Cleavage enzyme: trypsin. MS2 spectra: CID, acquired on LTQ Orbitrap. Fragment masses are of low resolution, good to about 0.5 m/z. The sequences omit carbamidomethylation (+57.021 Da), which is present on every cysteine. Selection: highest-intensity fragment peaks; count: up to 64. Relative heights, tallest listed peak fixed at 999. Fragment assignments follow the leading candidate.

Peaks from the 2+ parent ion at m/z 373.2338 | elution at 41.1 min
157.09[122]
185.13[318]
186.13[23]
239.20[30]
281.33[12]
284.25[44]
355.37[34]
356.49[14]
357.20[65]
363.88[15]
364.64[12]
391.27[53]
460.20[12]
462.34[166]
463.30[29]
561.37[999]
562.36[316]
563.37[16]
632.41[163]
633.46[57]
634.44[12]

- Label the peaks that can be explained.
  y_3 at 391.27, y_4 at 462.34, y_5 at 561.37, y_6 at 632.41, b_2 at 185.13, b_3 at 284.25, b_4 at 355.37, a_2 at 157.09, y_4 isotope at 463.30, y_5 isotope at 562.36, y_6 isotope at 633.46

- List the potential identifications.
  #1 IAVAPFK, very high

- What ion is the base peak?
  The signal at m/z 561.37 corresponds to y_5, namely the last 5 residues (VAPFK), charge 1+.

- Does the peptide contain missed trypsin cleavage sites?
  No missed sites.